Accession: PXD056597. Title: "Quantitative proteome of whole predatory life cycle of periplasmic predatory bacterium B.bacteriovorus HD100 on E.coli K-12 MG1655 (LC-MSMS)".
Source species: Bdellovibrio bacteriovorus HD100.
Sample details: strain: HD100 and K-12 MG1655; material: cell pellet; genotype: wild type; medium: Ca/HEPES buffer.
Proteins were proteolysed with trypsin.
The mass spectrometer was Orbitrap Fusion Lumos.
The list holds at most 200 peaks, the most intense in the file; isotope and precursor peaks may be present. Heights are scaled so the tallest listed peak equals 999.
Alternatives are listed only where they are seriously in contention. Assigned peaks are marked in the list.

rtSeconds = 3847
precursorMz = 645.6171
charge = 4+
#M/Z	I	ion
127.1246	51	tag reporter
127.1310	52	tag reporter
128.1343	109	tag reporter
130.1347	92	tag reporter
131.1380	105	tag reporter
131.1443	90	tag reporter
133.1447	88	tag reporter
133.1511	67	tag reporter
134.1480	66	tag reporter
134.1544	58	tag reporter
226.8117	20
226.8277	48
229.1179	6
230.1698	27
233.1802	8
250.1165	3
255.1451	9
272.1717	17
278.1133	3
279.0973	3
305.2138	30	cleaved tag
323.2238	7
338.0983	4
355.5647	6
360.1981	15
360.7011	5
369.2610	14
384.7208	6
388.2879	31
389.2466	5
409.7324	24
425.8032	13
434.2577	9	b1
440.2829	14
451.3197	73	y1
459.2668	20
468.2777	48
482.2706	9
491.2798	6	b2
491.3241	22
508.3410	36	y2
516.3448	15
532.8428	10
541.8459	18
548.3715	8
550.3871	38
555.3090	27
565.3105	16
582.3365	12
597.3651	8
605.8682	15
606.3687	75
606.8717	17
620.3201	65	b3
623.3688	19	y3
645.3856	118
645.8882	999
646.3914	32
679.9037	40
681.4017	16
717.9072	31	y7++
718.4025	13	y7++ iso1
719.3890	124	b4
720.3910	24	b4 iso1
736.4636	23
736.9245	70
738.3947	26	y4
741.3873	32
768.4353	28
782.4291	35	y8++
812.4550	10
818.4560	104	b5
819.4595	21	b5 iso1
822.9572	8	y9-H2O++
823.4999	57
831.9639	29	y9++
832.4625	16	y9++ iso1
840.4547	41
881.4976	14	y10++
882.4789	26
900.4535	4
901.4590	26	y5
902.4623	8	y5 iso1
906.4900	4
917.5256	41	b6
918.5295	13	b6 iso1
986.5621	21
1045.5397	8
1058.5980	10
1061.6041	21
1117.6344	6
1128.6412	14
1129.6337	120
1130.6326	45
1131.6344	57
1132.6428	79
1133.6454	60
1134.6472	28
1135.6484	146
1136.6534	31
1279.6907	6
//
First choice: (tmtpro)-EGEVVVVETK(tmtpro)YDDGK(tmtpro), 99%
PTMs: a TMTpro tag on the N-terminus, a TMTpro tag on K10 and a TMTpro tag on K15
Molecular formula: C96[13C]21H190N20[15N]6O37
Theoretical neutral mass: 2578.4312 Da
Mass error: +3.1 ppm
Explained intensity: 36%
Bond coverage: 13 of 14
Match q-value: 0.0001
Species: Bdellovibrio bacteriovorus
Precursor neutral mass: 2578.439 Da